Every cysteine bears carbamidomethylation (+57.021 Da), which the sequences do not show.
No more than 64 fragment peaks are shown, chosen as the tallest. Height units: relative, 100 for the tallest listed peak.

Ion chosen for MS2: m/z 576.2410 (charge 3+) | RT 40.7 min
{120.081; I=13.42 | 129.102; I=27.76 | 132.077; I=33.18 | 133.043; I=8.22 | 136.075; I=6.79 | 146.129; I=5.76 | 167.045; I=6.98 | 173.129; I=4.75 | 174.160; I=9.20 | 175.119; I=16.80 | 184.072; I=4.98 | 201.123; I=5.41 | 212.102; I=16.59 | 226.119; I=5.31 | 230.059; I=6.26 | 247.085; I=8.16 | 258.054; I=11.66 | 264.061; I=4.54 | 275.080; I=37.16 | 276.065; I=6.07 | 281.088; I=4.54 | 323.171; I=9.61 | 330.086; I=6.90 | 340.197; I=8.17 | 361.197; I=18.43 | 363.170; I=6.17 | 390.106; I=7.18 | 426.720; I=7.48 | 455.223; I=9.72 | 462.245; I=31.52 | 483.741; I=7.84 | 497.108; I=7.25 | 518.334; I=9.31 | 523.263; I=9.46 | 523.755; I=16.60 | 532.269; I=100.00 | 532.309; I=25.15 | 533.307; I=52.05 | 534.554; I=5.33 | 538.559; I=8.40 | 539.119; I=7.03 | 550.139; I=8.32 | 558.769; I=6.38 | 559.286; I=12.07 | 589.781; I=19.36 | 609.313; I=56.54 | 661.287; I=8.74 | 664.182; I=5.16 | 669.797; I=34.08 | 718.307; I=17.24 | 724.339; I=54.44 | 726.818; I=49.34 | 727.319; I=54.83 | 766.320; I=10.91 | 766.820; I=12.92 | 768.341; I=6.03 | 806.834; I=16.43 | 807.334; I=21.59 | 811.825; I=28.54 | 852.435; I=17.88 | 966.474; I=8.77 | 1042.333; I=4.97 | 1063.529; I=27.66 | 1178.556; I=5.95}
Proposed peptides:
1. NCNCDPNKDFTWR, 99%
Chemical formula: C71H103N23O24S2 | Theoretical neutral mass: 1725.6988 Da | Precursor error: +1.4 ppm | Backbone bonds with an ion: 12 of 12 | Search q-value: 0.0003 | Source protein: Glycolipid 2-alpha-mannosyltransferase 1 (MNT1, Q00310) | Observed mass: 1725.701 Da | Stretches of unproven order: none
Matched peaks: 120.081 -> imm F; 133.043 -> imm C(cam); 175.119 -> y(1); 212.102 -> PN internal; 247.085 -> a(2); 258.054 -> b(2)-NH3; 275.080 -> b(2); 276.065 -> CD internal; 340.197 -> PNK internal; 361.197 -> y(2); 390.106 -> NCD internal; 426.720 -> y(6)(2+); 455.223 -> DPNK internal; 462.245 -> y(3); 483.741 -> y(7)(2+); 523.263 -> y(8)-H2O(2+); 523.755 -> y(8)-NH3(2+); 532.269 -> y(8)(2+); 550.139 -> CNCD internal; 589.781 -> y(9)(2+); 609.313 -> y(4); 661.287 -> y(10)-NH3(2+); 664.182 -> b(5); 669.797 -> y(10)(2+); 718.307 -> y(11)-NH3(2+); 724.339 -> y(5); 726.818 -> y(11)(2+); 727.319 -> y(11)(2+) 13C; 806.834 -> y(12)(2+); 807.334 -> y(12)(2+) 13C; 852.435 -> y(6); 966.474 -> y(7); 1063.529 -> y(8); 1178.556 -> y(9)

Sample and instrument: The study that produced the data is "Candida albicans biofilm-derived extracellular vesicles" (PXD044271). Source species: Candida albicans. Sample details: strain: SC5314; material: biofilm-derived extracellular vesicles; medium: RPMI 1640 with HEPES; time: 48 h biofilm growth. Proteins were subjected to digestion with trypsin. MS used: Q Exactive HF.